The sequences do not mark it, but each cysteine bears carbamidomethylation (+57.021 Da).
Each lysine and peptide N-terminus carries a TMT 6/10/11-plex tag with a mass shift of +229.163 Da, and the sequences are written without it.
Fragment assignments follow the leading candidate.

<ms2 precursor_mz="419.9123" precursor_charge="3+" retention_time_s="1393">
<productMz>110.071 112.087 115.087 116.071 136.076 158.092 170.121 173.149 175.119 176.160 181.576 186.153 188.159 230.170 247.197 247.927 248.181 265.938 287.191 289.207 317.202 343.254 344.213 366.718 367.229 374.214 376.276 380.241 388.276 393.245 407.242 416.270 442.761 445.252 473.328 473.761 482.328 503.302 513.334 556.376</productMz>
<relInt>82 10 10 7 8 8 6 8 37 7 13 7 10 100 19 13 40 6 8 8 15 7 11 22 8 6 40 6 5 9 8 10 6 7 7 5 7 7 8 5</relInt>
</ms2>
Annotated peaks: 230.17 = whole tag; 175.12 = y1; 112.09 = imm R-17; 407.24 = b5^2; 158.09 = y1-17; 343.25 = b1; 445.25 = y4; 482.33 = b2-17; 374.21 = y3; 442.76 = b6^2; 556.38 = b3
Best hit: LRGQEAAQR
Posterior probability: 0.90
Modified residues: only the fixed ones | Molecular formula: C49[13C]4H93N18[15N]O16 | Calculated mass: 1256.7152 Da | Mass error: -0.1 ppm | Matched intensity: 33% | Backbone bonds with an ion: 5 of 8 | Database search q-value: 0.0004 | Neutral mass: 1256.715 Da | Residues whose order the peaks leave open: R2-G3, Q4-E5, A7-Q8

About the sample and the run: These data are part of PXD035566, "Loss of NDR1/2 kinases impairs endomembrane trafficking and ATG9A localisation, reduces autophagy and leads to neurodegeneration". Taxon: Mus musculus. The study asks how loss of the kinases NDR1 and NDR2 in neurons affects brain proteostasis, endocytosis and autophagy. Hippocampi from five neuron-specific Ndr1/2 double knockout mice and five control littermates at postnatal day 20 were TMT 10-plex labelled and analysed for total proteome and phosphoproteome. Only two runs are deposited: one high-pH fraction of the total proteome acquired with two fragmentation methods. Conditions of this sample: strain: C57BL/6J background; material: hippocampus; time: postnatal day 20; extract: total proteome (phospho-enrichment flow-through), high-pH reversed-phase fraction; tmt mix: 5 control and 5 Ndr1/2 double knockout hippocampi; fraction: high-pH fraction 4. Protease for the digest: trypsin. Measured on Orbitrap Eclipse (HCD).